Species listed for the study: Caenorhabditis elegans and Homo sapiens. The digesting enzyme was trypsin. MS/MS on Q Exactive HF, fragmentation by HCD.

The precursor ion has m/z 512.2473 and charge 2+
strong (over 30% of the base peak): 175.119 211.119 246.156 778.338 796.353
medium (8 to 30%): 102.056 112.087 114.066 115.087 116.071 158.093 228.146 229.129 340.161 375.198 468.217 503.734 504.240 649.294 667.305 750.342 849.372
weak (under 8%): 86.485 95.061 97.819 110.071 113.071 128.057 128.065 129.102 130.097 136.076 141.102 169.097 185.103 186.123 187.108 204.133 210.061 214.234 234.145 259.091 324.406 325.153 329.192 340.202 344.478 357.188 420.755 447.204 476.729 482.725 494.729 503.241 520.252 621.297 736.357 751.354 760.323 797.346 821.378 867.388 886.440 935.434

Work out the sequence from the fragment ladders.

Neutral mass 1022.480 Da (precursor m/z 512.2473, 2+).

In the y series, reading runs from the C-terminus and begins at water plus a proton (19.018):
y1 175.119: +156.101 = R
y2 246.156: +71.037 = A
y3 375.198: +129.042 = E
y4 504.240: +129.042 = E
y5 667.305: +163.065 = Y
y6 796.353: +129.048 = E
From the last y ion up to MH+: 227.13 = a gap (could be A + R, or L/I + N, or Q + V, in either order)

From the N-terminus, the b series, with one proton (1.007) as its origin:
b2 228.146: +227.139 = a gap (could be A + R, or L/I + N, or Q + V, in either order)
b3 357.188: +129.042 = E
b4 520.252: +163.064 = Y
b5 649.294: +129.042 = E
b6 778.338: +129.044 = E
b7 849.372: +71.034 = A
Step from the final b ion to the whole peptide (MH+ - H2O): 156.10 = R

Result: (227.139 Da)EYEEAR, incomplete where a mass is shown.

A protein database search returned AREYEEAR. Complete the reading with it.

AR weighs 227.138, for the gap of 227.139.
Total: 1022.478 Da calculated, 1022.480 Da from the precursor.

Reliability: 99%
Annotated peaks:
E immonium 102.056
R-NH3 immonium 112.087
Y immonium 136.076
y1-NH3 158.093
y1 175.119
b2-NH3 211.119
b2 228.146
y2-NH3 229.129
y2 246.156
int EE 259.091
b5^2 325.153
a3 329.192
b3-NH3 340.161
b3 357.188
y3 375.198
y7-NH3^2 468.217
y7^2 476.729
prec-H2O^2 503.241
prec-NH3^2 503.734
y4 504.240
b4 520.252
a5 621.297
b5 649.294
y5 667.305
a6 750.342
b6-H2O 760.323
b6 778.338
y6 796.353
a7 821.378
b7 849.372